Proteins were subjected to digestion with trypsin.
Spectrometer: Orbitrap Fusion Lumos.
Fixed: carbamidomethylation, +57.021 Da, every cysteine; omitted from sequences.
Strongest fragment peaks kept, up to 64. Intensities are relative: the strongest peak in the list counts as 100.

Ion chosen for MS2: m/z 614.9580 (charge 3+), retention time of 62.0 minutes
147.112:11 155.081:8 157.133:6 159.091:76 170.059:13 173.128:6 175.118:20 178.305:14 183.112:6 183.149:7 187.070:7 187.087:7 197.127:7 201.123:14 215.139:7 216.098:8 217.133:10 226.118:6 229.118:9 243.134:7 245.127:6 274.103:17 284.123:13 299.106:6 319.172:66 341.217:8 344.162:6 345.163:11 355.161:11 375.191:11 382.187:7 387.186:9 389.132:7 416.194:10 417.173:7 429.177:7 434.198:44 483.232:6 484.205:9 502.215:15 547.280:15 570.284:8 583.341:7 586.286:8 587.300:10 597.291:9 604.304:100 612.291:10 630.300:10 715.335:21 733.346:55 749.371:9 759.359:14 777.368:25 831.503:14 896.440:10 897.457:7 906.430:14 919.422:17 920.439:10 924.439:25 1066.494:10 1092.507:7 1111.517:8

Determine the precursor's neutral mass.
The m/z less the proton mass (1.00728), all multiplied by 3, is 1841.852 Da.

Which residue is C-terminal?
Arginine (R).

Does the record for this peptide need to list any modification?
Negative.

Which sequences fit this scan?
FPFHTFFWEGIDGSR (confidence 99%)

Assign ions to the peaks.
immonium W at 159.091, y(1)+ at 175.118, internal EG at 187.070, internal ID-CO at 201.123, a(2)+ at 217.133, internal ID at 229.118, b(2)+ at 245.127, y(3)+ at 319.172, internal PFH at 382.187, y(4)-NH3+ at 417.173, y(4)+ at 434.198, internal PFHT at 483.232, y(5)+ at 547.280, y(6)-H2O+ at 586.286, y(6)+ at 604.304, b(5)-H2O+ at 612.291, b(5)+ at 630.300, y(7)-H2O+ at 715.335, y(7)+ at 733.346, a(6)+ at 749.371, b(6)-H2O+ at 759.359, b(6)+ at 777.368, a(7)+ at 896.440, b(7)-H2O+ at 906.430, y(8)+ at 919.422, b(7)+ at 924.439, y(9)+ at 1066.494, b(8)-H2O+ at 1092.507

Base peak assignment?
m/z 604.304 corresponds to y(6)+, i.e. the last 6 residues (GIDGSR), charge 1+.